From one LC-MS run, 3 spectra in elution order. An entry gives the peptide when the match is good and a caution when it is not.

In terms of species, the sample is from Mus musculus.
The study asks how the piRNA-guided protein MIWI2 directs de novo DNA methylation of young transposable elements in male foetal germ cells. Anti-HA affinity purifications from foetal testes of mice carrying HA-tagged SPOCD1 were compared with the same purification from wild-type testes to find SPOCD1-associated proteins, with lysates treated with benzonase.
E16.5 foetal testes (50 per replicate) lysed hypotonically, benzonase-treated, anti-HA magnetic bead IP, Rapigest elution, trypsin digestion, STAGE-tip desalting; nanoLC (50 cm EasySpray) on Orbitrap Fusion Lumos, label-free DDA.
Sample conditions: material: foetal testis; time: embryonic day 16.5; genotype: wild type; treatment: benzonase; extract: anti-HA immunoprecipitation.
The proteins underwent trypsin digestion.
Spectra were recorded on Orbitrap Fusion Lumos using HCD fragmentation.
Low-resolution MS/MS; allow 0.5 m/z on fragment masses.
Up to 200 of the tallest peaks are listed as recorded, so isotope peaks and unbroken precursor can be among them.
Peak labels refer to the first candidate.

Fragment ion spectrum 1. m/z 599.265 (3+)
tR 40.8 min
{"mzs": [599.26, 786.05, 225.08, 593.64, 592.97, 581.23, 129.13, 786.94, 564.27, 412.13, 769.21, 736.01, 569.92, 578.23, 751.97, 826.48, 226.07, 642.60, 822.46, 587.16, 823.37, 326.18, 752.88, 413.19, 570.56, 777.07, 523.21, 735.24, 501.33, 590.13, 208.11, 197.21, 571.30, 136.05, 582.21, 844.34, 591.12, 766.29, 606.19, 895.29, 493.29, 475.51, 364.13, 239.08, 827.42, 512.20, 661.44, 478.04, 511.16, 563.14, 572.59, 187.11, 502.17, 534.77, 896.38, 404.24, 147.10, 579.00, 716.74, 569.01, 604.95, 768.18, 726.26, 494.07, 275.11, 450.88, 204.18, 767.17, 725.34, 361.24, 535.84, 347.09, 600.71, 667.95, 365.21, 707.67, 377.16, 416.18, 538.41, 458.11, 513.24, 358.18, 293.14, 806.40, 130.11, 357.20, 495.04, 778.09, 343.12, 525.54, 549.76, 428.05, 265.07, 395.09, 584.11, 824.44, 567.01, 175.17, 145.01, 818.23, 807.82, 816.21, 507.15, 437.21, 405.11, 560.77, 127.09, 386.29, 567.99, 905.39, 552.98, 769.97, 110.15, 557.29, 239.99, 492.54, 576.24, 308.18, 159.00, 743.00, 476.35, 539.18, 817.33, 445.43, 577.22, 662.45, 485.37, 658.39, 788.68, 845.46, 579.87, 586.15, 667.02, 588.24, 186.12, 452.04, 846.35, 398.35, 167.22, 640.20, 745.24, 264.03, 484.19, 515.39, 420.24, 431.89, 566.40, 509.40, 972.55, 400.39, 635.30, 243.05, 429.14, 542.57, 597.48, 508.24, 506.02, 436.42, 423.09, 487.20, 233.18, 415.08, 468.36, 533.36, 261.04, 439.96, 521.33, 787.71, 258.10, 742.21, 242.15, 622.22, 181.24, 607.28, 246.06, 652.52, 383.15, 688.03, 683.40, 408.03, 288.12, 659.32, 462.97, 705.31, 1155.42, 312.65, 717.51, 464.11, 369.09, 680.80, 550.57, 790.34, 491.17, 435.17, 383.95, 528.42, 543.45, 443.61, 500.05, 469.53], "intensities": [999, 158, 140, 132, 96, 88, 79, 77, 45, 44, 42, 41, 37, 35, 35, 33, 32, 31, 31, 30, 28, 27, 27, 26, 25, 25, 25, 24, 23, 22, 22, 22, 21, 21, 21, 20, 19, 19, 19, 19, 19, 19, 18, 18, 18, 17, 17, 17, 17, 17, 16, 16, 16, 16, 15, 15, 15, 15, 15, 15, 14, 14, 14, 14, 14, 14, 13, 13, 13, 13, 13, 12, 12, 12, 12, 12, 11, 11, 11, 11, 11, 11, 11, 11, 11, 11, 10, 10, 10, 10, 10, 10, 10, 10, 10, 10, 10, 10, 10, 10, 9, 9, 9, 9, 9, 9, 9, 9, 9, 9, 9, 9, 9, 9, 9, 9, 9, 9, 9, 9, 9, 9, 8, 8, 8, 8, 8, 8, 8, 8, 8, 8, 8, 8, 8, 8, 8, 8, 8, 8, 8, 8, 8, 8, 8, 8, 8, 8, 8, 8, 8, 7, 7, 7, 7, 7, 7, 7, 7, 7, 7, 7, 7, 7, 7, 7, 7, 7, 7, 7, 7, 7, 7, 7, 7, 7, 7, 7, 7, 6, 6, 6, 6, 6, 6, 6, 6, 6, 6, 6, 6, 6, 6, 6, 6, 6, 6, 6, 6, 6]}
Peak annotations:
ion	m/z
Imm-H	110.15
y(1)-H2O	129.13
Imm-Y	136.05
y(1)	147.10
y(2)-NH3	187.11
y(2)	204.18
b(2)	225.08
b(3)	326.18
y(3)	364.13
b(4)	383.15
b(8)++	450.88
y(4)	493.29
b(5)	512.20
y(9)++	578.23
precursor-H2O+++	592.97
y(5)	606.19
y(5) M+1	607.28
y(12)++	735.24
y(6)	766.29
y(13)++	786.05
y(7)	895.29
y(9)	1155.42
Proposed peptide: SHTGEKPYEC(+57.02)IEC(+57.02)GK picked at isotope +1
Estimated confidence: confident, 99%
Matched intensity: 19%
From protein: Zinc finger protein 37 (Zfp37, P17141)

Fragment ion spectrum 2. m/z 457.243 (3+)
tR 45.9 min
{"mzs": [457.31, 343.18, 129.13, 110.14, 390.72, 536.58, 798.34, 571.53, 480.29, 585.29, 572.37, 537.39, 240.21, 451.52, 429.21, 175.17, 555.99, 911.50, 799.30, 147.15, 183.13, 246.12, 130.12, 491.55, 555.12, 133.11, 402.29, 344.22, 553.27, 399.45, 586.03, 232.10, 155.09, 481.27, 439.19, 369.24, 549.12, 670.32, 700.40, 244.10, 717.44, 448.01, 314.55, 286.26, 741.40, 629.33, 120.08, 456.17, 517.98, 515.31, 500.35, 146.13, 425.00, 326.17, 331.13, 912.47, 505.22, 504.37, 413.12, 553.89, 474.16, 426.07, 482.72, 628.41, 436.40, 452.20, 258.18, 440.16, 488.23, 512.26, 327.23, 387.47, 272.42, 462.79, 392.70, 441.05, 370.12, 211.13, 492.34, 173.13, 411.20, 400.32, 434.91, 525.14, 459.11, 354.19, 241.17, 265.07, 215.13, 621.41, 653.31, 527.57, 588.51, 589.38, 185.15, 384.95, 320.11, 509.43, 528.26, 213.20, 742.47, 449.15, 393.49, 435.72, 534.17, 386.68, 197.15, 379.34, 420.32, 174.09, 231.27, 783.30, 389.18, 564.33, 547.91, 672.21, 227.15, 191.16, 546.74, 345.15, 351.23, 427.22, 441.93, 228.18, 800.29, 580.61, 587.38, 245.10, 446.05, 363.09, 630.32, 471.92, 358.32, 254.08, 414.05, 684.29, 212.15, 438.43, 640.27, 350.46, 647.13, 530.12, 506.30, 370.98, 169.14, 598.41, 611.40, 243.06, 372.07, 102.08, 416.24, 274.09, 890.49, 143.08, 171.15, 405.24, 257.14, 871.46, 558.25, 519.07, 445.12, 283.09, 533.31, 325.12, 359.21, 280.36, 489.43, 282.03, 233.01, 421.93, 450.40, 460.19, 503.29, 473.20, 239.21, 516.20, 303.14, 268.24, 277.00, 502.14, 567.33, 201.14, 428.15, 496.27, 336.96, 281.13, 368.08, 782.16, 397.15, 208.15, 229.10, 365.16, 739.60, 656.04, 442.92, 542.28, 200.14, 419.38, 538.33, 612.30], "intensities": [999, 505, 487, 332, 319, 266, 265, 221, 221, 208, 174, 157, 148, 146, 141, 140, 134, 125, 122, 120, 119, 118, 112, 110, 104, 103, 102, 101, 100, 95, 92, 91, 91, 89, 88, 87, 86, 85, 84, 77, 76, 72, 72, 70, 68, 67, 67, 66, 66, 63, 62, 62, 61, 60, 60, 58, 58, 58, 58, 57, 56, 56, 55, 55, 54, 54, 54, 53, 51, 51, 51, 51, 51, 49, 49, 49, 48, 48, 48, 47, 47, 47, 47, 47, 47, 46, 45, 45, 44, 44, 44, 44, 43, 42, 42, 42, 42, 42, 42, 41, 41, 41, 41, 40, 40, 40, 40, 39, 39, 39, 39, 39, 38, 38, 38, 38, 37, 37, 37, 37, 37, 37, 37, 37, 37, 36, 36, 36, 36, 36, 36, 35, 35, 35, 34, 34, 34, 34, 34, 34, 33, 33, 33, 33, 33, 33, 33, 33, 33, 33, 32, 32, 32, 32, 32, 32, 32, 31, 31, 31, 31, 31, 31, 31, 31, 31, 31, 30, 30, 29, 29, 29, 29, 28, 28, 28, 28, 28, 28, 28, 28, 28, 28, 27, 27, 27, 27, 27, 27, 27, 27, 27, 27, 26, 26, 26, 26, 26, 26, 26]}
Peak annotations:
ion	m/z
Imm-H	110.14
y(1)	175.17
b(2)-NH3	211.13
y(2)	246.12
y(3)-NH3	326.17
y(3)	343.18
y(4)	480.29
y(4) M+1	481.27
y(9)++	536.58
y(10)++	571.53
y(11)++	621.41
b(6)	629.33
b(6) M+1	630.32
y(5)-NH3	653.31
y(5)	670.32
b(7)	700.40
y(6)	741.40
y(6) M+1	742.47
y(7)	798.34
y(7) M+1	799.30
b(8)	890.49
y(8)	911.50
y(8) M+1	912.47
Proposed peptide: KVAC(+57.02)IGAW(+3.99)HPAR
Estimated confidence: probable, 90%
Matched intensity: 23%

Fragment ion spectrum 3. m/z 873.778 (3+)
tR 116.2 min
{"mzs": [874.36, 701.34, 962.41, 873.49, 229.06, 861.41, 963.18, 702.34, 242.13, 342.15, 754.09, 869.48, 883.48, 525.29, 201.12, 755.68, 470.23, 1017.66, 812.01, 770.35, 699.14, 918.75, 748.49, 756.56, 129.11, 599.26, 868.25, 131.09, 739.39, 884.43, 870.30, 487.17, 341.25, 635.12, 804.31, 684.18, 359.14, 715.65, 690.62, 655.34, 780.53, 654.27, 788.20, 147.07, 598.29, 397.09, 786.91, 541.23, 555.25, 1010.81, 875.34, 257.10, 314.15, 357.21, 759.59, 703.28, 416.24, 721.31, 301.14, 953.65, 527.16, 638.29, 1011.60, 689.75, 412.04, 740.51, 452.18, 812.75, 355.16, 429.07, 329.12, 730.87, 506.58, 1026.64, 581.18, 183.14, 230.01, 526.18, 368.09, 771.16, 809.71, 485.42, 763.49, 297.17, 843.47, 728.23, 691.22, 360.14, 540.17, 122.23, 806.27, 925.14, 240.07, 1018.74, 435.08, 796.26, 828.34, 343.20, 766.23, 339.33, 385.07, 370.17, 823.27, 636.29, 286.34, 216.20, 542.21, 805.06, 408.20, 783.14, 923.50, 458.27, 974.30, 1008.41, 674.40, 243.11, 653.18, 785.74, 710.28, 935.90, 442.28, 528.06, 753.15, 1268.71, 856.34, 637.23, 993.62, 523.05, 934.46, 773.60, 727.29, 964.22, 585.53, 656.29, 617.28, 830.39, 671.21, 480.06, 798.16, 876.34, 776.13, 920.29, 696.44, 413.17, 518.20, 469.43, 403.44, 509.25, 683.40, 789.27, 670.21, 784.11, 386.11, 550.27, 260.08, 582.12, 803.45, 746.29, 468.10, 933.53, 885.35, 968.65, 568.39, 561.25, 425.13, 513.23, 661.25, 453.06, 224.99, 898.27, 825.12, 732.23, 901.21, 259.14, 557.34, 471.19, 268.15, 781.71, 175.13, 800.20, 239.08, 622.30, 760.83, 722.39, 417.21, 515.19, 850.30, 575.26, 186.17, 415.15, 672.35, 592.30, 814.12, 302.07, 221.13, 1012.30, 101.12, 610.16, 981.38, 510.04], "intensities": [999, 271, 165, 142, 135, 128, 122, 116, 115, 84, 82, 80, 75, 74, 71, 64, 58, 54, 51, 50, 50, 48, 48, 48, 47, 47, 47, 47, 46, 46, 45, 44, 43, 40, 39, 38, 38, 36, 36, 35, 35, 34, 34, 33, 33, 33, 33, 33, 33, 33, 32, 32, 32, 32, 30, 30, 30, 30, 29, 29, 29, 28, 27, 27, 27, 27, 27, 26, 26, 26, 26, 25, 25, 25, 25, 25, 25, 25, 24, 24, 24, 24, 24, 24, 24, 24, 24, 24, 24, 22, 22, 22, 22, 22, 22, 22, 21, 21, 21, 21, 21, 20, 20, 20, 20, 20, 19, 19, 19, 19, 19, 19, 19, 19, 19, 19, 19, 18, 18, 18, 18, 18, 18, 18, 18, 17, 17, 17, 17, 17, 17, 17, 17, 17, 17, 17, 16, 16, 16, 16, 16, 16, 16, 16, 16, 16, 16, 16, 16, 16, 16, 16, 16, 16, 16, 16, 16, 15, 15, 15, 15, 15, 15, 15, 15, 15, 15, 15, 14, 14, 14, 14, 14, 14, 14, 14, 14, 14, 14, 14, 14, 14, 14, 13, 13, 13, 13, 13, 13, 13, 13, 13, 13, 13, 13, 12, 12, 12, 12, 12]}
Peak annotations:
ion	m/z
y(1)-H2O	129.11
y(1)	147.07
a(3)	201.12
b(3)	229.06
y(3)-H2O	341.25
y(3)	359.14
b(8)-NH3	527.16
b(27)+++	754.09
y(7)	869.48
y(7) M+1	870.30
Proposed peptide: NGGGGGGSGLHC(+57.02)AGNGGGGGGGPRVVRIVK picked at isotope +1
Estimated confidence: likely, 75%